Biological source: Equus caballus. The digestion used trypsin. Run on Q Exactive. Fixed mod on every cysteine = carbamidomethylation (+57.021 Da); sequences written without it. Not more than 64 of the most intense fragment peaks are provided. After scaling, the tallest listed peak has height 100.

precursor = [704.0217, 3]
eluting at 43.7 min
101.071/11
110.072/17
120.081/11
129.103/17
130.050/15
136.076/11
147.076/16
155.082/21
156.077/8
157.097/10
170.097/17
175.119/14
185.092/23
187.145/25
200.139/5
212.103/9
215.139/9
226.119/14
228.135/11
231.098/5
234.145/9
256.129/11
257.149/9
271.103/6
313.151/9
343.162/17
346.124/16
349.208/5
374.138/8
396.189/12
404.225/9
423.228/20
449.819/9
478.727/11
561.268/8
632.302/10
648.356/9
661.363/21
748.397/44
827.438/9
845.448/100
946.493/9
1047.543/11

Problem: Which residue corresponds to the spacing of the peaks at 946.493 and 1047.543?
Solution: The difference is 101.050, which corresponds to threonine (T), residue mass 101.048.

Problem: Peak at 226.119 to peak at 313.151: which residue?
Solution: Subtraction gives 87.032, which matches the residue mass of serine (S) (87.032).

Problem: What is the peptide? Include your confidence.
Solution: PGASTFAASTTATTPSGSLTGAR, 0.99

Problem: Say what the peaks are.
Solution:
175.119,y1 +R
404.225,y4 +TGA
661.363,y7 +GSL
748.397,y8 +S
845.448,y9 +P
423.228,y9++
946.493,y10 +T
1047.543,y11 +T
155.082,b2 +PG
226.119,b3 +A
313.151,b4 +S
561.268,b6 +TF
632.302,b7 +A
827.438,y9-H2O
396.189,b5-H2O
157.097,int(PS-CO)
185.092,int(PS)
187.145,int(LT-CO)
215.139,int(LT)
343.162,int(TPSG)
120.081,imm F

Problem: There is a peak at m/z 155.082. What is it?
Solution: The identity of the m/z 155.082 peak is b2: the first 2 residues (PG), charge 1+.

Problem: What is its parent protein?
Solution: Coronin (CORO1B, F7CVF5), residues 405 to 427.